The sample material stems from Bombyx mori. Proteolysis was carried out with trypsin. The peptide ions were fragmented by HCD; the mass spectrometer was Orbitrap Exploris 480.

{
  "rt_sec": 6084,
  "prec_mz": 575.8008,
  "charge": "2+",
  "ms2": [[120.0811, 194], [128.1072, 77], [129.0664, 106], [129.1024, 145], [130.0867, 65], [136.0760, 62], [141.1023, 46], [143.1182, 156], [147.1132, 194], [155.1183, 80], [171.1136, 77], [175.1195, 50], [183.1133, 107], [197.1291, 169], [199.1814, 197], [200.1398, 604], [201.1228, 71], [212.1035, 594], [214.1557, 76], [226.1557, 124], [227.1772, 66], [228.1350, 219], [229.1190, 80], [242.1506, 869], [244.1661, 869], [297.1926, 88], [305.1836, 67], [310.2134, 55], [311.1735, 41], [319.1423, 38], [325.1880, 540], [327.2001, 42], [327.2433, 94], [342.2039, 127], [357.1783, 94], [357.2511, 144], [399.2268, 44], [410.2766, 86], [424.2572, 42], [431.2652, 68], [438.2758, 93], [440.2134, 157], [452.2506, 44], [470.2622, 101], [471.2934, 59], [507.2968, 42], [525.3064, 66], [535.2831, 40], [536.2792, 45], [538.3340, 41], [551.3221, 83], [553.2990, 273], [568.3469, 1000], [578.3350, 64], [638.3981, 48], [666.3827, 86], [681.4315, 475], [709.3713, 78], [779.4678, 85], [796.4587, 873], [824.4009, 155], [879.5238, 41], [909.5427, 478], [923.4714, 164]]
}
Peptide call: NLVDMFGNLK
How sure: high, 99%
Formula: C51H83N13O15S; Monoisotopic mass: 1149.5852 Da; Intensity explained: 17%; Bond coverage: 6 of 9; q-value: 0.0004; Precursor neutral mass: 1149.587 Da; Stretches of unproven order: N1-L2, G7-L9
Annotation:
imm F	120.08
y1-H2O	129.10
y1-NH3	130.09
y1	147.11
a2	200.14
b2	228.14
b3	327.20
y4	431.27
y5	578.34
y6	709.37
y7	824.40
y8	923.47